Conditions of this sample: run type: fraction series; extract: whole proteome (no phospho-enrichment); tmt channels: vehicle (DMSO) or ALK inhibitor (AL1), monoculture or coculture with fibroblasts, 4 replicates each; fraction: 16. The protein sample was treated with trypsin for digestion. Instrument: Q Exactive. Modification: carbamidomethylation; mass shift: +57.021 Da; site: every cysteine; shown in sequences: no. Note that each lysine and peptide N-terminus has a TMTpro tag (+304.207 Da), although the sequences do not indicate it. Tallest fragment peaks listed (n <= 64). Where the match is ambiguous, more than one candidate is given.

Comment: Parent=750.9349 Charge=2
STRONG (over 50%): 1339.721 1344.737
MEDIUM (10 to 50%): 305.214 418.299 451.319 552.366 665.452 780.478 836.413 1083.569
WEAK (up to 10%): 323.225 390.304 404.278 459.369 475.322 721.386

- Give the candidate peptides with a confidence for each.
  LGMDDLTK 99%

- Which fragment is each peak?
  305.214 [intact tag], 390.304 [a1], 418.299 [b1], 451.319 [y1], 475.322 [b2], 552.366 [y2], 665.452 [y3], 721.386 [b4], 780.478 [y4], 836.413 [b5], 1083.569 [y7]

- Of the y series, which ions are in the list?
  y1, y2, y3, y4 and y7.

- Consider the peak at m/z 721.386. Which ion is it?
  The ion b4 gives the peak at m/z 721.386; it corresponds to the first 4 residues (LGMD), charge 1+.